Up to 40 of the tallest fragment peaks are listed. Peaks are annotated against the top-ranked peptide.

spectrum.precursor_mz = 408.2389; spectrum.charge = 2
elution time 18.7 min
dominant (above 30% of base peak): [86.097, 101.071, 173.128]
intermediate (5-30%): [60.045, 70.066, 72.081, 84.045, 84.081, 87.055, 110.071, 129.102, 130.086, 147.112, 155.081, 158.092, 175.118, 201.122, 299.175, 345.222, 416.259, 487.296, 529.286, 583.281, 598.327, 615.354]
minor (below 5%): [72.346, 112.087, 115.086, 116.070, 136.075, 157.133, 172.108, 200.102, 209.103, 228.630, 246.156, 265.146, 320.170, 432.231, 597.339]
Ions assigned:
y1: 175.118
y3: 345.222
y4: 416.259
y5: 487.296
y6: 615.354
b2: 201.122
y1-NH3: 158.092
y6-NH3: 598.327
a1: 60.045
a2: 173.128
internal-QA-CO: 172.108
internal-QA: 200.102
immonium Q-NH3: 84.045
immonium L/I: 86.097
immonium Q: 101.071
immonium R-NH3: 112.087
Potential peptides:
1. SLQAAGLR (prob. 0.99)
Calculated mass: 814.4661 Da | Mass error: -3.5 ppm | Explained intensity: 68% | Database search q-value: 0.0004 | Species: Nitrospira moscoviensis | Precursor neutral mass: 814.463 Da | Stretches of unproven order: S1-L2, G6-L7

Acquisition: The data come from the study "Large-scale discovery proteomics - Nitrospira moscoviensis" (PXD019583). Species: Nitrospira moscoviensis. Recorded for this sample: run type: fraction series; strain: M-1; genome: NZ_CP011801.1; material: cells; medium: NOB mineral salts medium with nitrite; setting: membrane bioreactor, steady state; extract: soluble protein fraction, high pH reversed-phase fractionated; fraction: high pH fraction 3. The peptides result from digestion with trypsin. Run on Q Exactive.